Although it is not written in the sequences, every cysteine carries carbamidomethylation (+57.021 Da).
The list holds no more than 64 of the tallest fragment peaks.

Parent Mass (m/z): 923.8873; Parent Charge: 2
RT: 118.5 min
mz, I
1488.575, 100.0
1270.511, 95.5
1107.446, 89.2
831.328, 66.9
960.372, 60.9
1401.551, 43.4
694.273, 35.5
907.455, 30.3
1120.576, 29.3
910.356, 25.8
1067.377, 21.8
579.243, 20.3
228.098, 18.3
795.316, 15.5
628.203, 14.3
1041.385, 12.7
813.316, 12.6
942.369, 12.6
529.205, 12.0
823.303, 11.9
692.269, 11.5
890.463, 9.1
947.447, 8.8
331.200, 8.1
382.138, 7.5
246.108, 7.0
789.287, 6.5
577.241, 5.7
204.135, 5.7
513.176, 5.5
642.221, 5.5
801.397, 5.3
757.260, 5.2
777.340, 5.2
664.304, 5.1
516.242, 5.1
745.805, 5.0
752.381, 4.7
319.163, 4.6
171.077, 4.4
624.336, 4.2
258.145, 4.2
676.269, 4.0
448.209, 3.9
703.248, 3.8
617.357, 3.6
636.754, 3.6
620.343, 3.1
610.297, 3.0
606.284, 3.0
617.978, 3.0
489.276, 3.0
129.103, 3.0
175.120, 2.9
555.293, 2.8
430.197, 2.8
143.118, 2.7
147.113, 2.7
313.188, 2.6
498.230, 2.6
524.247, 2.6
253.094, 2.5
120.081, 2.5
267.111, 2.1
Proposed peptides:
#1 STGISMYFEHDMEDGK, secure, 99%
Modifications: none | Calculated monoisotopic mass: 1845.7550 Da | Precursor mass error: +2.8 ppm | Intensity explained: 70% | Bond coverage: 13 of 15 | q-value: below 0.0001 | Protein: Elongation factor 2, putative (BN1205_043820, B6KID3) | Measured neutral mass: 1845.760 Da | Residues whose order the peaks leave open: S1-G3
Explained peaks: 120.081 imm F, 129.103 y1-18, 147.113 y1, 171.077 b2-18, 204.135 y2, 228.098 b3-18, 246.108 b3, 253.094 internal HD, 258.145 internal GIS, 267.111 internal EH, 319.163 y3, 382.138 internal EHD, 430.197 y4-18, 448.209 y4, 513.176 internal EHDM, 529.205 internal FEHD, 577.241 internal YFEH, 579.243 y5, 676.269 y6-18, 692.269 y11-18^2, 694.273 y6, 813.316 y7-18, 831.328 y7, 942.369 y8-18, 960.372 y8, 1107.446 y9, 1270.511 y10, 1401.551 y11, 1488.575 y12

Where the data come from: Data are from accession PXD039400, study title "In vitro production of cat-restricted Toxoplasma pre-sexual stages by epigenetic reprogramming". The study covers Homo sapiens and Toxoplasma gondii RH. The proteins had been digested by trypsin. Instrument | Q Exactive HF.